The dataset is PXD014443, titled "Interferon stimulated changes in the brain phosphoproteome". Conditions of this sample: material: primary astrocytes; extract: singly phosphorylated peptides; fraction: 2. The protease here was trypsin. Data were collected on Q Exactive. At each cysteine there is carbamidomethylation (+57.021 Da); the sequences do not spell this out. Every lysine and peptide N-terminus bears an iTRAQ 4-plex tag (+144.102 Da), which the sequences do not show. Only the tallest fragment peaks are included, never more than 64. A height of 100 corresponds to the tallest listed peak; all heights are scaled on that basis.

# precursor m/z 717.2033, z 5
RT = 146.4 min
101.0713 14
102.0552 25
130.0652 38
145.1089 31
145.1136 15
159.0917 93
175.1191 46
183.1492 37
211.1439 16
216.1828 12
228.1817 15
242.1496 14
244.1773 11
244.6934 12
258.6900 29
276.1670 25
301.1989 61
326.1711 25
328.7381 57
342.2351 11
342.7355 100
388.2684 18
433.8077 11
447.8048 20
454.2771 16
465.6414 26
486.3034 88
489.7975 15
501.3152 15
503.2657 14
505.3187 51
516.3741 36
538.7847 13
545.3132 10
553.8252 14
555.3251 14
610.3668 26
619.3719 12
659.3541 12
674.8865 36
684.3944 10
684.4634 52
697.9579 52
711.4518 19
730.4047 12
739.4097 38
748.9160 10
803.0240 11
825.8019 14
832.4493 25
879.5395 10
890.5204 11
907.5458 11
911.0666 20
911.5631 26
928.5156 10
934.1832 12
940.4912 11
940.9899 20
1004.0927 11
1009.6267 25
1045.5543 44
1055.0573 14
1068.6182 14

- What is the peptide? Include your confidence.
  - VKPAPLDIKPLSEWEELQAPVRS[+79.9663]PITR (confidence 0.99)

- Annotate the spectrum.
  175.1191 y1, 276.1670 y2, 486.3034 y4, 503.2657 y8^2, 538.7847 y9^2, 659.3541 y11^2, 244.1773 b1, 516.3741 b2, 258.6900 b2^2, 684.4634 b4, 342.7355 b4^2, 447.8048 b6^2, 1009.6267 b7, 505.3187 b7^2, 697.9579 b9^2, 465.6414 b9^3, 803.0240 b11^2, 911.0666 b13^2, 1068.6182 b15^2, 555.3251 y5-H3PO4, 907.5458 y8-H3PO4, 454.2771 y8-H3PO4^2, 489.7975 y9-H3PO4^2, 553.8252 y10-H3PO4^2, 610.3668 y11-H3PO4^2, 674.8865 y12-H3PO4^2, 739.4097 y13-H3PO4^2, 832.4493 y14-H3PO4^2, 940.4912 y16-H3PO4^2, 1045.5543 y18-H3PO4^2, 216.1828 a1, 183.1492 PL-CO internal, 211.1439 PL internal, 242.1496 LQ internal, 326.1711 PLD internal, 501.3152 DIK internal, 711.4518 PLDIK internal, 101.0713 Imm-Q, 102.0552 Imm-E, 159.0917 Imm-W, 145.1089 tag ion, 911.5631 b13^2 isotope, 940.9899 y16-H3PO4^2 isotope

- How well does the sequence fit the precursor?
  Computed m/z 717.2022, giving +1.5 ppm error.